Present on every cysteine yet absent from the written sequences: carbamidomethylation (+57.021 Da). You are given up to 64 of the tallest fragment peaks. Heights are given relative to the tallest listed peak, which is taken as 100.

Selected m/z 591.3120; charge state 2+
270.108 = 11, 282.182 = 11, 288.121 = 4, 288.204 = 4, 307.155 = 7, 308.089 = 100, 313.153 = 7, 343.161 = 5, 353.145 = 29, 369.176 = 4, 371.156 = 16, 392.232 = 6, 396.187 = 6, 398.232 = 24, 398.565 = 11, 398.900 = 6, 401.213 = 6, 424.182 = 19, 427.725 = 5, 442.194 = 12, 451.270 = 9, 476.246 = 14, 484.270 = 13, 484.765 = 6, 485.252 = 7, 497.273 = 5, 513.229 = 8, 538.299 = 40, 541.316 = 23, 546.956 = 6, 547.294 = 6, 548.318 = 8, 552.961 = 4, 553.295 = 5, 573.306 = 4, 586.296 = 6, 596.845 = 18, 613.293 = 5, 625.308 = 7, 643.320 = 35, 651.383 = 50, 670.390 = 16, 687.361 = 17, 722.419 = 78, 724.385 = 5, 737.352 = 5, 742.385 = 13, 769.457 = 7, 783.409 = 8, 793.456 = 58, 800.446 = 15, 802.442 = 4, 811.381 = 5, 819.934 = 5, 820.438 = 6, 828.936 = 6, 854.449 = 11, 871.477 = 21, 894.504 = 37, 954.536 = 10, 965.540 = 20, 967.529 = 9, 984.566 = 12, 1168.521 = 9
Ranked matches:
1) ESATAALSYLR - 0.99
Formula: C51H84N14O18
Theoretical neutral mass: 1180.6088 Da
Neutral mass: 1180.609 Da
Stretches of unproven order: E1-S2, L10-R11
Fragment assignments: 288.204 (y2); 451.270 (y3); 538.299 (y4); 651.383 (y5); 722.419 (y6); 793.456 (y7); 894.504 (y8); 965.540 (y9); 288.121 (b3); 270.108 (b3-H2O); 371.156 (b4-H2O); 442.194 (b5-H2O); 513.229 (b6-H2O)

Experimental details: Organism of origin: Myxococcus xanthus. Conditions of this sample: material: cells; treatment: biotin 100 µM and cephalexin 35 µg/ml; time: 4 h; medium: 1% CTT liquid medium; extract: streptavidin enrichment of biotinylated proteins, on-bead tryptic digest. Protease: trypsin. How were the spectra acquired? On Orbitrap Exploris 480, using HCD.